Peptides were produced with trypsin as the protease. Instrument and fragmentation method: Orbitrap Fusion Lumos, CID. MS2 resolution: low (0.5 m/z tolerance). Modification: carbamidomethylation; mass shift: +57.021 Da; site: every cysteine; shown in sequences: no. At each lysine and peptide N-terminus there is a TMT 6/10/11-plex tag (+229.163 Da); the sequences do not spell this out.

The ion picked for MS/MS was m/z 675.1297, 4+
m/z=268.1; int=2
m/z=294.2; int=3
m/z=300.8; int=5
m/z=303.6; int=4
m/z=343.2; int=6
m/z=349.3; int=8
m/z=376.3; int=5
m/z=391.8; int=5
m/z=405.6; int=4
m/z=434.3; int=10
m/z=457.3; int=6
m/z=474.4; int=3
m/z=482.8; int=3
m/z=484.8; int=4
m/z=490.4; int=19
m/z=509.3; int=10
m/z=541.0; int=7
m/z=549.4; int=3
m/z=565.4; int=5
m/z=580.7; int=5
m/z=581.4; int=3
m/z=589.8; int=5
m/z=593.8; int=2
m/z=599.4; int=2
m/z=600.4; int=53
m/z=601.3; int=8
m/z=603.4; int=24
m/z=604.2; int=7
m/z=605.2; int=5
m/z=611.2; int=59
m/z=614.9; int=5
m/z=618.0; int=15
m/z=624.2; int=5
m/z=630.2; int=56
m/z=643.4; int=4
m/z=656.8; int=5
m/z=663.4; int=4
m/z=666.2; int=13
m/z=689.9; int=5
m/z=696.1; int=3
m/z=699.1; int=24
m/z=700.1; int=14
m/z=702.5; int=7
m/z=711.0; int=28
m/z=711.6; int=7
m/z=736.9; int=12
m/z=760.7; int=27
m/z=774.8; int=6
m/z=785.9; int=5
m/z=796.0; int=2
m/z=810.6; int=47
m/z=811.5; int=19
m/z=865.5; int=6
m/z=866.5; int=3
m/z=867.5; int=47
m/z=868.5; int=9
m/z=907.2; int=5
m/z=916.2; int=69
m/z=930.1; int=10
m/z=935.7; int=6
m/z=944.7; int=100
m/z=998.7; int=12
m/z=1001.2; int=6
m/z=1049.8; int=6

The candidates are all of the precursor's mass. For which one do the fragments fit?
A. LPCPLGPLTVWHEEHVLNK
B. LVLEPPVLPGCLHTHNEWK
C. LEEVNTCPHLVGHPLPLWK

A

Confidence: high
Peaks accounted for: y1+ +K 376.3, y2+ +N 490.4, y3+ +L 603.4, y4+ +V 702.5, y6++ +EH 484.8, y8++ +HE 618.0, y9++ +W 711.0, y10++ +V 760.7, y13++ +PLT 916.2, y13+++ 611.2, y14++ +G 944.7, y14+++ 630.2, y15++ +L 1001.2, b1+ +L 343.2, b3+ +PC 600.4, b4++ +P 349.3, b6++ +LG 434.3, b9++ +PLT 589.8, b13++ 865.5, b14++ +E 930.1, b15++ +H 998.7, b15+++ 666.2, b16+++ +V 699.1, b17+++ +L 736.9, b5+ or y11++ 810.6, b6+ or y12++ 867.5, b3+ isotope 601.3, y3+ isotope 604.2